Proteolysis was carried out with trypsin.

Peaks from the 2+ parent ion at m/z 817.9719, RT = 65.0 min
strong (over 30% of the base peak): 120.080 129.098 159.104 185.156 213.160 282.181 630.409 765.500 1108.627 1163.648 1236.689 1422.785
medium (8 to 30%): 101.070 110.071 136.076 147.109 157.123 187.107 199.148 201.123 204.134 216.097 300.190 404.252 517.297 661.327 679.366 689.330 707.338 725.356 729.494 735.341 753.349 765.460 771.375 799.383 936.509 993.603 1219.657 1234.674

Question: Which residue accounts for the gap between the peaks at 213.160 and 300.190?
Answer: Taking the difference yields 87.030, in agreement with serine (S), residue mass 87.032.

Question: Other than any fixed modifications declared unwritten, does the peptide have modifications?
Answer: Nope.

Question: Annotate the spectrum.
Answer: 204.13 = y2; 404.25 = y4; 630.41 = y6; 729.49 = y7; 993.60 = y9; 1108.63 = y10; 1236.69 = y11; 1422.79 = y13; 213.16 = b2; 300.19 = b3; 187.11 = y2-17; 1219.66 = y11-17; 282.18 = b3-18; 101.07 = Q immonium; 136.08 = Y immonium

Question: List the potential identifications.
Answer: VISVQDTYVLLSLGK (99%)

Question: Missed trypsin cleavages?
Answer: Count: 0.

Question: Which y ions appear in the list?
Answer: y2, y4, y6, y7, y9, y10, y11 and y13.

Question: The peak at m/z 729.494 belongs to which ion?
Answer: The ion at m/z 729.494 is y7, corresponding to the last 7 residues (VLLSLGK), charge 1+.

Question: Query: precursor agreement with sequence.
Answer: The calculated value is m/z 817.9718, and the resulting error is +0.1 ppm.